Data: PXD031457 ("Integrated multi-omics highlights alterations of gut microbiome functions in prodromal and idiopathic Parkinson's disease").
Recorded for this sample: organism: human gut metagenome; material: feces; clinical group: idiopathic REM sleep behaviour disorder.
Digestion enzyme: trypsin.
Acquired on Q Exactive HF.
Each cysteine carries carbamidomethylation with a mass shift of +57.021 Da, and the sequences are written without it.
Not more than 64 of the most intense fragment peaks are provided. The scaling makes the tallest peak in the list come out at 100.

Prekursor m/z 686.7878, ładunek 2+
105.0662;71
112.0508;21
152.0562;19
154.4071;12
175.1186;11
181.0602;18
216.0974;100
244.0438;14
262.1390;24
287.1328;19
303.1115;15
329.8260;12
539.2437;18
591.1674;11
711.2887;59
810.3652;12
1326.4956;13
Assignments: 216.0974 [b_2]; 711.2887 [y_6]; 262.1390 [y_2]; 287.1328 [b_3]; 539.2437 [y_4]; 810.3652 [y_7]
Likeliest peptide: SQAEM[+15.9949]VGDNYDK (confidence 99%)
Mods: oxidation on M5; Calculated monoisotopic mass: 1371.5613 Da; Mass error: -0.2 ppm